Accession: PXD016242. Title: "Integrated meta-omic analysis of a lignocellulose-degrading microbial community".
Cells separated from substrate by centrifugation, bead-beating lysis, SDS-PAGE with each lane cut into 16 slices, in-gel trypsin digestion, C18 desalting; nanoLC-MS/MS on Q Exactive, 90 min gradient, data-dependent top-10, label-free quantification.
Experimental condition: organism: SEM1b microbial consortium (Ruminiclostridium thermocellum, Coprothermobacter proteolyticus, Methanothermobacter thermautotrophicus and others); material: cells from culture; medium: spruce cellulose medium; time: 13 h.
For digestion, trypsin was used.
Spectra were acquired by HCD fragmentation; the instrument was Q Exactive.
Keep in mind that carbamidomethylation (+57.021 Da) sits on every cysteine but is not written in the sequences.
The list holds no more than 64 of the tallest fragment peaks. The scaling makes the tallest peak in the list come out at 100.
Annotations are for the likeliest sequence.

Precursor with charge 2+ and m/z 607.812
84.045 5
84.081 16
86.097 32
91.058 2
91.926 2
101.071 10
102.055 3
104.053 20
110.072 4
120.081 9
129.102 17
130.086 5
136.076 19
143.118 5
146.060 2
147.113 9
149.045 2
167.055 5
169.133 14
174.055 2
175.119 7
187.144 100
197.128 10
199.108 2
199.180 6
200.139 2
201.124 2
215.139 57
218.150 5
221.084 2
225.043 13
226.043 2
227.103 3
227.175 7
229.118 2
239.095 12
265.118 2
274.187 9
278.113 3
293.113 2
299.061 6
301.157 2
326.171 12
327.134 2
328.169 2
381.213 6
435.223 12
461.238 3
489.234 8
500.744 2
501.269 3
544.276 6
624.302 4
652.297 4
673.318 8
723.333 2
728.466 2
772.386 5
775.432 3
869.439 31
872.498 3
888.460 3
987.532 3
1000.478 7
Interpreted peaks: a2 (187.144); b2 (215.139); imm(L/I) (86.097); y7 (869.439); imm(M) (104.053); imm(Y) (136.076); y1-H2O (129.102); imm(K-NH3) (84.081); PVE internal (326.171); y7++ (435.223); b2-H2O (197.128); y1 (147.113); PVEY internal (489.234); y5 (673.318); y8 (1000.478); y4 (544.276); y3 (381.213); y6 (772.386); y2 (218.150); imm(E-H2O) (84.045); y1-NH3 (130.086); PVEYY internal (652.297); imm(E) (102.055); y2-NH3 (201.124); b3-H2O (328.169); EY internal (293.113); PVEYYA internal (723.333); VE internal (229.118); EY-CO internal (265.118); y8++ (500.744); y2-H2O (200.139); YY internal (327.134)
Suggested sequence: TLMPVEYYAK (very high, 99%)
Modified residues: none
Formula: C57H87N11O16S
Calculated mass: 1213.6053 Da
Explained intensity: 73%
Bonds covered: 8 of 9
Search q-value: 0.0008
Taxon: Coprothermobacter proteolyticus
Precursor neutral mass: 1213.609 Da